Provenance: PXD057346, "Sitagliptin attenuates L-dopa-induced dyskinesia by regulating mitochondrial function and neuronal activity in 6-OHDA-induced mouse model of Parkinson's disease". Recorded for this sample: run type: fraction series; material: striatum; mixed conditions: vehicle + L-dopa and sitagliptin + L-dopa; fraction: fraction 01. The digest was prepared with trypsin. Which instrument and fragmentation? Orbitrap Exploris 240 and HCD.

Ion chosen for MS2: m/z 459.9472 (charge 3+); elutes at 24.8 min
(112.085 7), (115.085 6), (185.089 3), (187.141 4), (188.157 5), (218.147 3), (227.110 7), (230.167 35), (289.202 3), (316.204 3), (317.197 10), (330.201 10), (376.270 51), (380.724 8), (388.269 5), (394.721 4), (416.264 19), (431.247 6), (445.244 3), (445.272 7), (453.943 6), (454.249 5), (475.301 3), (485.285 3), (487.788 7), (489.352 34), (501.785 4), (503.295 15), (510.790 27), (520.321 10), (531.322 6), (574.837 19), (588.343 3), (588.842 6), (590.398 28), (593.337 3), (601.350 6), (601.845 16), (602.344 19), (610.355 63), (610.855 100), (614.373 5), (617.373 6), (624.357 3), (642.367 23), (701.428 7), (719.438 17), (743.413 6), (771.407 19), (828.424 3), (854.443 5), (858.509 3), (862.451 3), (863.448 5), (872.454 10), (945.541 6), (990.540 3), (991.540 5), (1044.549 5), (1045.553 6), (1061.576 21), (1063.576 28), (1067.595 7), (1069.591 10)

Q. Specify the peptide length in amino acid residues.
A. The peptide has 8 residues.

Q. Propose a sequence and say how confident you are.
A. [TMT6plex]-SVSRETLK[TMT6plex] 99%

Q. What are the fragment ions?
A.
  376.270 y1
  489.352 y2
  590.398 y3
  719.438 y4
  531.322 y7^2
  317.197 b1
  416.264 b2
  503.295 b3
  330.201 b4^2
  394.721 b5^2
  445.244 b6^2
  501.785 b7^2
  701.428 y4-H2O
  858.509 y5-NH3
  945.541 y6-NH3
  485.285 b3-H2O
  642.367 b4-NH3
  771.407 b5-NH3
  872.454 b6-NH3
  289.202 a1
  388.269 a2
  475.301 a3
  453.943 prec-H2O^3
  112.085 Imm-R-NH3
  230.167 whole tag